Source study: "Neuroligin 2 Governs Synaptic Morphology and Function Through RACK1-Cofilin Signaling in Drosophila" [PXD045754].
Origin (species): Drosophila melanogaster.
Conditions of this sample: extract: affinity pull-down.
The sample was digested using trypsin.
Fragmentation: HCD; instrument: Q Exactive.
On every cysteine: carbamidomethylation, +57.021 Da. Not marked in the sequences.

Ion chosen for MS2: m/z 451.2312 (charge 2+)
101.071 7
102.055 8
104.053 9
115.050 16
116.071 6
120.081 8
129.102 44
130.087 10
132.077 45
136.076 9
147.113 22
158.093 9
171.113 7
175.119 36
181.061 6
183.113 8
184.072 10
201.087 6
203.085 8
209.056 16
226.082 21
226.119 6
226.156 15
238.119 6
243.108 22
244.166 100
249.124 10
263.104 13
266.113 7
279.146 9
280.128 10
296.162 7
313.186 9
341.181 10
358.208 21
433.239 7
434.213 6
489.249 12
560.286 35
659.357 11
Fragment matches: 147.113 is y1+; 244.166 is y2+; 358.208 is y3+; 489.249 is y4+; 560.286 is y5+; 659.357 is y6+; 243.108 is b2+; 129.102 is y1-H2O+; 130.087 is y1-NH3+; 226.156 is y2-H2O+; 341.181 is y3-NH3+; 226.082 is b2-NH3+; 171.113 is int VA; 203.085 is int AM; 101.071 is Q immonium; 104.053 is M immonium
Putative peptide: NQVAMNPK
ID confidence: 0.99
Modified residues: none
Intensity explained: 57%
Cleavages seen: 6 of 7
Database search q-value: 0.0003
Source protein: Heat shock protein 68 (Hsp68, O97125)
Location: 54-61
Species: Drosophila melanogaster
Observed mass: 900.448 Da